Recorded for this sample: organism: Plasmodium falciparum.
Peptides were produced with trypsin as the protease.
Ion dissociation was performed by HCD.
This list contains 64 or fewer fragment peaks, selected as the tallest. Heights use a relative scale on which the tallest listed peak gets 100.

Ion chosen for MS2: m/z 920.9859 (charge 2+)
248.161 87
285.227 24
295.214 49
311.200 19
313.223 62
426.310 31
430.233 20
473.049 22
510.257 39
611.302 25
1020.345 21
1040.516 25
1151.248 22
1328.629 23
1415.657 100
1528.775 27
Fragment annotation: 1415.657 y13 | 248.161 y2 | 313.223 b3 | 295.214 b3-H2O | 510.257 y4 | 426.310 b4 | 1528.775 y14 | 1040.516 y9 | 611.302 y5 | 285.227 a3 | 1328.629 y12
Peptide: KAIISSNSTTNLTFDTK
Posterior probability: 0.90
PTMs: none; Calculated mass: 1839.9578 Da; Mass error: -0.3 ppm; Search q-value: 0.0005; Residues whose order the peaks leave open: K1-I3, S6-S8, T9-L12, F14-D15, T16-K17